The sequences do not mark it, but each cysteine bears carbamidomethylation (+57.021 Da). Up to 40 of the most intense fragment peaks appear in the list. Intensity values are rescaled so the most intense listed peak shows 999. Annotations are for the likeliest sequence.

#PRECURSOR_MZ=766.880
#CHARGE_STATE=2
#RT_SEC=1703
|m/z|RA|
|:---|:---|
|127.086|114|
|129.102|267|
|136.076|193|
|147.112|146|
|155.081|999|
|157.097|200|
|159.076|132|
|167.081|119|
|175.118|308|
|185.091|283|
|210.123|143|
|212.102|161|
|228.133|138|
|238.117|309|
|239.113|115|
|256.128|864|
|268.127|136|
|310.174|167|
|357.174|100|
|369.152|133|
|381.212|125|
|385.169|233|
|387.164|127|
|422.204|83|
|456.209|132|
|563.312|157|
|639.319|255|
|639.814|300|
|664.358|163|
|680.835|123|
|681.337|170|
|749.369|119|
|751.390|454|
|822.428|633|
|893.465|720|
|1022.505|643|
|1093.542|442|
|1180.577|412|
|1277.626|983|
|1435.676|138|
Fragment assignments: 127.086 a2 | 155.081 b2 | 157.097 PS-CO internal | 159.076 GT internal | 167.081 PS-H2O internal | 175.118 y1 | 185.091 PS internal | 228.133 a3 | 238.117 b3-H2O | 256.128 b3 | 357.174 TPSA internal | 385.169 PSAE internal | 422.204 b5-H2O | 456.209 PSAEA internal | 563.312 y5 | 639.319 y13²⁺ | 664.358 y6 | 680.835 y14-H2O²⁺ | 681.337 y14-H2O²⁺ isotope | 751.390 y7 | 822.428 y8 | 893.465 y9 | 1022.505 y10 | 1093.542 y11 | 1180.577 y12 | 1277.626 y13
Suggested sequence: PGTPSAEAASTSSTLR [0.99]
Mods: none; Formula: C62H105N19O26; Monoisotopic mass: 1531.7478 Da; Bonds covered: 11 of 15; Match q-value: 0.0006; Organism: Mus musculus; Stretches of unproven order: P1-G2, S12-L15

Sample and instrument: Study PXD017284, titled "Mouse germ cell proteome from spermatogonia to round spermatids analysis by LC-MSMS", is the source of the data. Sample species: Mus musculus. The sample: material: male germ cells; fraction: fraction 1. Protein digestion was performed with trypsin. The fragmentation method was HCD, and the measurements were made on Q Exactive HF.